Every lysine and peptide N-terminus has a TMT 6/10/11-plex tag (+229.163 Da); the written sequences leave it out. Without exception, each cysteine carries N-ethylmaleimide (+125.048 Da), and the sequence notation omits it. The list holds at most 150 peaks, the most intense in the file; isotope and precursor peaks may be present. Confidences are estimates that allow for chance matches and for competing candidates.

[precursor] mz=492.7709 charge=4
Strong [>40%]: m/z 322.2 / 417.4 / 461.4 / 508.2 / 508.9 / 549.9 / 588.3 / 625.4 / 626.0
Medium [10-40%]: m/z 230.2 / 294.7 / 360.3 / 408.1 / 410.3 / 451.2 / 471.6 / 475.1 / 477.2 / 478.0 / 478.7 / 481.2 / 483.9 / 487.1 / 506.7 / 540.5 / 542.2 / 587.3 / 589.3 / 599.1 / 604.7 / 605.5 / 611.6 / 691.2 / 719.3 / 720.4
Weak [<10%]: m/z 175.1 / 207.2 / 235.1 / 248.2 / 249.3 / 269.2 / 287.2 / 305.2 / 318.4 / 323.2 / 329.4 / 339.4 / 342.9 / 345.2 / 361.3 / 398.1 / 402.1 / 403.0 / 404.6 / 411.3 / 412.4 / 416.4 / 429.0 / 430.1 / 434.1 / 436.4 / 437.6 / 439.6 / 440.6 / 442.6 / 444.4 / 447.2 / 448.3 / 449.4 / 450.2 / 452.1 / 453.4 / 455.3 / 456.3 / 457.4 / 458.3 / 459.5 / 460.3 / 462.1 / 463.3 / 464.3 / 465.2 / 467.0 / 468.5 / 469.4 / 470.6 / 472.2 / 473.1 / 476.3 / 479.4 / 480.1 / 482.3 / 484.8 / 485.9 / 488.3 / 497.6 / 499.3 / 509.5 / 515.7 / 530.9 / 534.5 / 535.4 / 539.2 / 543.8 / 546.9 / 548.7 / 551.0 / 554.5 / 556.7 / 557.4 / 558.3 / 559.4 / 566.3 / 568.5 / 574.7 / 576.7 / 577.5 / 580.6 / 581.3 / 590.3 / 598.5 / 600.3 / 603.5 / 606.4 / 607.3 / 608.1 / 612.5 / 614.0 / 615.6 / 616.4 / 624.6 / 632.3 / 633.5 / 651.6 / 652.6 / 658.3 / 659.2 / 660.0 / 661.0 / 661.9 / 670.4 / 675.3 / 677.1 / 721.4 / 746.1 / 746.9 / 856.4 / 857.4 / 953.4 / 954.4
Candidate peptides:
* DLEAKPHMHEFR | 0.99
Elemental formula: C82[13C]8H140N22[15N]2O23S | Precursor mass error: +4.7 ppm | Backbone bonds with an ion: 11 of 11 | Taxon: Mus musculus | Observed mass: 1967.054 Da | Residues whose order the peaks leave open: none
Identified fragments:
175.1 y1
322.2 y2
345.2 b1
360.3 y5(2+)
417.4 b7(3+)
429.0 y6(2+)
451.2 y3
452.1 y3 M+1
458.3 b2
461.4 y9(3+) or b8(3+)
477.2 y7(2+)
508.2 b5(2+)
542.2 y11(3+)
549.9 b10(3+)
559.4 a3
587.3 b3
588.3 y4
589.3 y4 M+1
625.4 b7(2+)
658.3 b4
691.2 b8(2+) or y9(2+)
719.3 y5
856.4 y6
857.4 y6 M+1
953.4 y7
954.4 y7 M+1

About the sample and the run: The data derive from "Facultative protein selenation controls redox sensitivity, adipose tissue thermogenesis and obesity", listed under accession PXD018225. Sample organism: Mus musculus. The protease here was trypsin. The measurements used LTQ Orbitrap Velos as the mass spectrometer and CID for fragmentation. Fragment m/z values are accurate only to about 0.5.